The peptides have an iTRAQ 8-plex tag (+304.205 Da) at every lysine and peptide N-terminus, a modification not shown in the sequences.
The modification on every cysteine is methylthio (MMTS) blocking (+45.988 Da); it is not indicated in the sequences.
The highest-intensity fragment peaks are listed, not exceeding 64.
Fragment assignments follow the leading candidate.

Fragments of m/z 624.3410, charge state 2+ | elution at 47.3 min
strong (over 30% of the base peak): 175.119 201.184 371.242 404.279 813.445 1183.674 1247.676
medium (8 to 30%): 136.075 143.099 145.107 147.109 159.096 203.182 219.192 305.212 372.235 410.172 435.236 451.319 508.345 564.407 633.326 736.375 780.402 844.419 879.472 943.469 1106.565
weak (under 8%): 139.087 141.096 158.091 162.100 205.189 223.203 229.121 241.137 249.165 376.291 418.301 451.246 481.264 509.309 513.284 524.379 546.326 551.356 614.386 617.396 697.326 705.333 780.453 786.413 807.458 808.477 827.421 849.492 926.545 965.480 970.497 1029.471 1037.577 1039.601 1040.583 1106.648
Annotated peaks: [(175.119, "y1 +R"), (435.236, "y3 +LM(+15.99)"), (697.326, "y5 +FD"), (404.279, "b1 +V"), (551.356, "b2 +F"), (813.445, "b4 +FD"), (926.545, "b5 +L"), (158.091, "y1-17"), (371.242, "y3-64"), (780.402, "y6-64"), (376.291, "a1"), (1247.676, "precursor"), (305.212, "intact tag")]
Sequence: VFFDLM(+15.99)R
Confidence in the match: probable, 95%
Calculated monoisotopic mass: 1246.6687 Da
Precursor error: -1.0 ppm
Backbone bonds with an ion: 5 of 6
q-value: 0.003
Order not shown by the fragments: F3-D4

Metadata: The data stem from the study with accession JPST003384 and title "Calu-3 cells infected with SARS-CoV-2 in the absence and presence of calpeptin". Material from Homo sapiens was analysed. Conditions of this sample: strain: Calu-3; material: cells. The proteins were cleaved with trypsin. Run on TripleTOF 5600.